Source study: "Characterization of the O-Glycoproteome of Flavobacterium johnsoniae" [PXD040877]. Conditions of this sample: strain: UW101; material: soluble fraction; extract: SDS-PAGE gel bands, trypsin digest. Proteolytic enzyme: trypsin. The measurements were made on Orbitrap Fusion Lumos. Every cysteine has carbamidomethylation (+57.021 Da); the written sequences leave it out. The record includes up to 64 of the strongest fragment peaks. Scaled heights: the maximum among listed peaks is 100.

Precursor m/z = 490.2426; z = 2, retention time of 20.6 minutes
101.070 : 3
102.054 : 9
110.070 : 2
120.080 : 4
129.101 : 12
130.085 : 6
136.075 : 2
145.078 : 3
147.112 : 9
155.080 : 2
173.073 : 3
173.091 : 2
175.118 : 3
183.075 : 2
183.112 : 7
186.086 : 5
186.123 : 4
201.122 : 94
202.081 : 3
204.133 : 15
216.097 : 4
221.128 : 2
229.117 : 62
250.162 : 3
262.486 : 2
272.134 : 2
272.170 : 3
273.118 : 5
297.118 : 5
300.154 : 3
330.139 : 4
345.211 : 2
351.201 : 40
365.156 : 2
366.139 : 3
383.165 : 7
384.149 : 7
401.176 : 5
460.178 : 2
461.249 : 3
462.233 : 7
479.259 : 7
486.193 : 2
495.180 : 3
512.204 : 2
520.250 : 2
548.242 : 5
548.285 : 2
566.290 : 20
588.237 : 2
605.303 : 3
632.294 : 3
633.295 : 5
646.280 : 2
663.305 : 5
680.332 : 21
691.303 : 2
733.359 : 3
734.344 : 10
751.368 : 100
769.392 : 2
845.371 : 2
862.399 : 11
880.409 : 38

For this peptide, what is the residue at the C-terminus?
Lysine, i.e. K.

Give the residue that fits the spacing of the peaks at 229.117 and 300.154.
Gap 71.037: alanine (A), residue mass 71.037.

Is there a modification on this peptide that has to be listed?
None to report.

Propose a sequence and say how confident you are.
VEANSQFGK, probability 99%

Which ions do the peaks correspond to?
101.070 → Imm-Q
102.054 → Imm-E
120.080 → Imm-F
129.101 → y1-H2O+
130.085 → y1-NH3+
147.112 → y1+
186.086 → int(AN)
186.123 → y2-H2O+
201.122 → a2+
202.081 → int(NS)
204.133 → y2+
216.097 → int(SQ)
229.117 → b2+
273.118 → int(ANS)
300.154 → b3+
330.139 → int(NSQ)
351.201 → y3+
401.176 → int(ANSQ)
461.249 → y4-H2O+
462.233 → y4-NH3+
479.259 → y4+
566.290 → y5+
663.305 → y6-NH3+
680.332 → y6+
733.359 → y7-H2O+
734.344 → y7-NH3+
751.368 → y7+
862.399 → y8-H2O+
880.409 → y8+

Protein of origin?
Response regulator receiver protein (Fjoh_2906, A5FFU4), residues 184 to 192.

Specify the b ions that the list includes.
b2 and b3.

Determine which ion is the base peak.
It is y7+ at m/z 751.368: the last 7 residues (ANSQFGK), charge 1+.

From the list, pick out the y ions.
y1, y2, y3, y4, y5, y6, y7 and y8.